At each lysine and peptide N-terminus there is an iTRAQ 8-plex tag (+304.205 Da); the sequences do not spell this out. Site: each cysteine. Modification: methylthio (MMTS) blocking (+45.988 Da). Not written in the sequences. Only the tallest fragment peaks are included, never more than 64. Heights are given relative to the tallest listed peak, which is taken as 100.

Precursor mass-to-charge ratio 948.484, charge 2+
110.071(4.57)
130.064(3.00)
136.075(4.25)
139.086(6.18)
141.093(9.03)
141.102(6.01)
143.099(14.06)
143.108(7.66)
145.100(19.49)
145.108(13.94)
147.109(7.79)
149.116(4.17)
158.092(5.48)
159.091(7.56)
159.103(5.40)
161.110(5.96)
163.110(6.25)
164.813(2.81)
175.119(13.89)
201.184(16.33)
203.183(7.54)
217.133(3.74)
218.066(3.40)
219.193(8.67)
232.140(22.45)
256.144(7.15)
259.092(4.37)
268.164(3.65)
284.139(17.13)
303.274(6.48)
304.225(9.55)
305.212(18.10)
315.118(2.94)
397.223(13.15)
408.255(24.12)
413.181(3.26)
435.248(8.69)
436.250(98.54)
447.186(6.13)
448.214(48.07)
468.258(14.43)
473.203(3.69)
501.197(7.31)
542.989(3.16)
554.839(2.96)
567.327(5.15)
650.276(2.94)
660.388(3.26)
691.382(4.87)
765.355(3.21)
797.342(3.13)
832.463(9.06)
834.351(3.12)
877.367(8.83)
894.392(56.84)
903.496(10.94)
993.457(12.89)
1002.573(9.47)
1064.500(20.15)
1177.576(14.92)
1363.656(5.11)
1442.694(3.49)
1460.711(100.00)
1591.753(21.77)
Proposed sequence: MPWLAVPFSDSEGR
Assignment confidence: high, 99%
Theoretical neutral mass: 1894.9554 Da
Explained intensity: 70%
Residues whose order the peaks leave open: S9-D10, S11-E12
Fragment matches:
158.092 y1-NH3
159.091 immonium W
175.119 y1
232.140 y2
256.144 internal PW-CO
268.164 internal AVP
284.139 internal PW
305.212 intact tag
397.223 internal PWL
408.255 a1
436.250 b1
447.186 internal PFSD
448.214 y4
468.258 internal PWLA
567.327 internal PWLAV
650.276 y6
691.382 a3
797.342 y7
832.463 b4
877.367 y8-NH3
894.392 y8
903.496 b5
993.457 y9
1002.573 b6
1064.500 y10
1177.576 y11
1363.656 y12
1442.694 y13-H2O
1460.711 y13

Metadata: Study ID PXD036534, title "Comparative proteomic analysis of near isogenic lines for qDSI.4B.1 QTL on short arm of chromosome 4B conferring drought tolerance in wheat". Source species: Triticum aestivum. Near-isogenic wheat lines differing at the drought tolerance QTL qDSI.4B.1 on chromosome 4BS (tolerant versus susceptible isolines) were grown under well-watered or drought stress conditions, and flag leaves were sampled 7 days after anthesis. Leaf proteomes were compared by iTRAQ 8-plex labelling to find proteins behind the tolerance, with three biological replicates. Recorded for this sample: strain: near-isogenic line pair qDSI.4B.1-8; material: flag leaf; time: 7 days after anthesis; fraction: 8. Digestion protease: trypsin. The mass spectrometer used for acquisition was Q Exactive HF.